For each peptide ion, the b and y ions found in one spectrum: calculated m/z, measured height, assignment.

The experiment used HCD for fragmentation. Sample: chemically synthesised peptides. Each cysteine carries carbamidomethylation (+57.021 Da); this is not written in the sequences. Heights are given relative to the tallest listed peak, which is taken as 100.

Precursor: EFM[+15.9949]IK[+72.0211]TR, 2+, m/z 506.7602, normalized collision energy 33
175.119[23] (y(1)+)
276.167[51] (y(2)+)
277.118[4] (b(2)+)
295.187[1] (y(4)++)
368.705[4] (y(5)++)
424.154[5] (b(3)+)
442.239[3] (y(6)++)
476.283[100] (y(3)+)
589.367[85] (y(4)+)
736.402[26] (y(5)+)
883.471[1] (y(6)+)

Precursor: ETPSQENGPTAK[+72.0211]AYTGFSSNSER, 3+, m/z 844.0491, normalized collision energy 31
175.119[10] (y(1)+)
231.098[4] (b(2)+)
304.162[2] (y(2)+)
340.154[1] (y(6)++)
391.194[3] (y(3)+)
413.688[1] (y(7)++)
415.182[2] (b(4)+)
442.199[6] (y(8)++)
492.723[3] (y(9)++)
505.237[3] (y(4)+)
543.241[2] (b(5)+)
574.254[1] (y(10)++)
592.269[8] (y(5)+)
609.773[1] (y(11)++)
656.804[1] (b(12)++)
672.284[2] (b(6)+)
679.301[16] (y(6)+)
692.323[1] (b(13)++)
709.831[1] (y(12)++)
786.326[1] (b(7)+)
824.378[1] (b(15)++)
826.369[13] (y(7)+)
844.400[100] (y(15)++)
872.910[1] (y(16)++)
883.390[28] (y(8)+)
940.401[1] (b(9)+)
969.939[1] (b(18)++)
984.438[23] (y(9)+)
994.453[1] (y(18)++)
1041.448[1] (b(10)+)
1112.485[5] (b(11)+)
1147.501[17] (y(10)+)
1150.525[1] (y(21)++)
1218.539[8] (y(11)+)
1312.602[1] (b(12)+)
1383.639[2] (b(13)+)
1418.655[2] (y(12)+)
1489.692[1] (y(13)+)
1546.702[1] (b(14)+)
1590.739[1] (y(14)+)
1858.857[1] (y(17)+)

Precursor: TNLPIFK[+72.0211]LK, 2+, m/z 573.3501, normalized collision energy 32
147.113[6] (y(1)+)
216.098[100] (b(2)+)
260.197[2] (y(2)+)
329.182[8] (b(3)+)
409.263[13] (y(6)++)
426.235[1] (b(4)+)
460.313[8] (y(3)+)
465.805[2] (y(7)++)
539.319[1] (b(5)+)
607.381[16] (y(4)+)
686.387[1] (b(6)+)
720.465[8] (y(5)+)
817.518[64] (y(6)+)
886.503[1] (b(7)+)
930.602[8] (y(7)+)
1044.645[1] (y(8)+)

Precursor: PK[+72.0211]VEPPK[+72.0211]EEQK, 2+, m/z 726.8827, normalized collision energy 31
147.113[29] (y(1)+)
275.171[7] (y(2)+)
298.176[95] (b(2)+)
360.700[2] (b(6)++)
367.190[4] (y(5)++)
397.245[38] (b(3)+)
404.214[7] (y(3)+)
460.758[5] (b(7)++)
464.243[1] (y(7)++)
525.279[5] (b(8)++)
526.287[58] (b(4)+)
533.257[1] (y(4)+)
678.356[2] (y(10)++)
733.373[4] (y(5)+)
830.425[6] (y(6)+)
920.509[4] (b(7)+)
927.478[100] (y(7)+)
1049.551[2] (b(8)+)
1056.521[21] (y(8)+)
1155.589[28] (y(9)+)
1178.594[5] (b(9)+)
1355.705[2] (y(10)+)

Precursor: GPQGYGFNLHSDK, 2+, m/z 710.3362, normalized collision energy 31
147.113[32] (y(1)+)
155.081[30] (b(2)+)
262.140[11] (y(2)+)
283.140[1] (b(3)+)
340.162[1] (b(4)+)
349.172[57] (y(3)+)
430.717[2] (y(7)++)
459.227[5] (y(8)++)
486.231[44] (y(4)+)
540.759[4] (y(9)++)
569.270[22] (y(10)++)
599.315[14] (y(5)+)
637.283[8] (b(12)++)
681.826[2] (y(12)++)
713.358[21] (y(6)+)
860.426[16] (y(7)+)
917.448[100] (y(8)+)
1071.501[1] (b(10)+)
1080.511[35] (y(9)+)
1137.532[42] (y(10)+)
1265.591[1] (y(11)+)
1273.560[2] (b(12)+)

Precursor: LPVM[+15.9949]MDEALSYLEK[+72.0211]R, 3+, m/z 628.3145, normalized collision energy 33
175.119[100] (y(1)+)
211.144[10] (b(2)+)
310.213[13] (b(3)+)
375.235[22] (y(2)+)
504.278[56] (y(3)+)
617.362[61] (y(4)+)
780.425[37] (y(5)+)
832.358[21] (b(7)+)
867.457[62] (y(6)+)
903.395[32] (b(8)+)

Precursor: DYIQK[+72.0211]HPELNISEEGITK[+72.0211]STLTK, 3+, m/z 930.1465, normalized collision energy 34
147.113[36] (y(1)+)
248.160[29] (y(2)+)
279.098[68] (b(2)+)
361.245[13] (y(3)+)
392.182[17] (b(3)+)
462.292[17] (y(4)+)
520.240[13] (b(4)+)
549.324[58] (y(5)+)
655.822[15] (b(10)++)
720.356[29] (b(5)+)
749.440[52] (y(6)+)
850.488[100] (y(7)+)
857.415[41] (b(6)+)
1020.594[41] (y(9)+)
1083.510[13] (b(8)+)
1149.636[40] (y(10)+)
1196.595[28] (b(9)+)
1278.679[20] (y(11)+)
1310.638[63] (b(10)+)
1365.711[34] (y(12)+)
1423.722[19] (b(11)+)
1510.754[8] (b(12)+)
1932.017[7] (y(17)+)

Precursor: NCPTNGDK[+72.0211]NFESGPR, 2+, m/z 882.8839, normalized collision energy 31
175.119[48] (y(1)+)
272.172[13] (y(2)+)
416.225[30] (y(4)+)
545.268[15] (y(5)+)
644.246[2] (b(6)+)
692.336[20] (y(6)+)
745.847[100] (y(13)++)
806.379[29] (y(7)+)
1006.495[18] (y(8)+)
1178.544[38] (y(10)+)
1292.587[16] (y(11)+)
1393.634[4] (y(12)+)
1490.687[64] (y(13)+)

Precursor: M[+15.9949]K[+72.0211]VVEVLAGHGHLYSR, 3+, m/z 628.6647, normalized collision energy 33
175.119[67] (y(1)+)
262.151[11] (y(2)+)
338.173[19] (b(5)++)
348.159[67] (b(2)+)
425.214[13] (y(3)+)
435.222[26] (y(7)++)
447.227[41] (b(3)+)
463.733[19] (y(8)++)
499.252[50] (y(9)++)
538.298[30] (y(4)+)
546.296[8] (b(4)+)
555.794[55] (y(10)++)
605.318[36] (b(11)++)
605.328[36] (y(11)++)
669.849[48] (y(12)++)
675.357[29] (y(5)+)
719.383[100] (y(13)++)
732.379[71] (y(6)+)
768.918[67] (y(14)++)
774.407[21] (b(6)+)
869.438[27] (y(7)+)
926.459[80] (y(8)+)
997.496[71] (y(9)+)
1110.580[49] (y(10)+)
1209.630[16] (b(11)+)
1209.649[16] (y(11)+)
1338.691[10] (y(12)+)

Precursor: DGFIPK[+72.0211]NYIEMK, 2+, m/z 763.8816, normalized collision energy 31
147.113[11] (y(1)+)
173.056[8] (b(2)+)
278.153[16] (y(2)+)
320.124[100] (b(3)+)
407.196[6] (y(3)+)
433.208[4] (b(4)+)
499.255[1] (y(7)++)
520.280[6] (y(4)+)
547.781[54] (y(8)++)
604.323[4] (y(9)++)
683.343[4] (y(5)+)
706.368[1] (y(11)++)
730.377[1] (b(6)+)
797.386[14] (y(6)+)
997.502[7] (y(7)+)
1007.483[1] (b(8)+)
1094.555[83] (y(8)+)
1207.639[6] (y(9)+)

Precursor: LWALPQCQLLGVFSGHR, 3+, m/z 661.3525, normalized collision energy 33
175.119[17] (y(1)+)
300.171[64] (b(2)+)
302.154[5] (y(5)++)
312.178[2] (y(2)+)
369.199[9] (y(3)+)
371.208[67] (b(3)+)
380.198[2] (y(7)++)
456.231[15] (y(4)+)
484.292[7] (b(4)+)
603.300[43] (y(5)+)
637.327[4] (y(11)++)
701.356[5] (y(12)++)
702.368[12] (y(6)+)
709.403[2] (b(6)+)
749.883[100] (y(13)++)
759.390[97] (y(7)+)
806.425[15] (y(14)++)
841.943[2] (y(15)++)
872.474[66] (y(8)+)
985.558[28] (y(9)+)
997.492[7] (b(8)+)
1110.576[18] (b(9)+)
1113.616[17] (y(10)+)
1273.647[39] (y(11)+)
1401.706[5] (y(12)+)
1498.758[7] (y(13)+)

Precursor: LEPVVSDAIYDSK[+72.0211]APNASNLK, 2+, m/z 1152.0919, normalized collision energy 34
147.113[8] (y(1)+)
243.134[47] (b(2)+)
260.197[11] (y(2)+)
340.187[14] (b(3)+)
374.240[27] (y(3)+)
461.272[24] (y(4)+)
532.309[20] (y(5)+)
646.352[10] (y(6)+)
743.405[100] (y(7)+)
814.442[42] (y(8)+)
1101.590[15] (y(10)+)
1379.680[19] (y(12)+)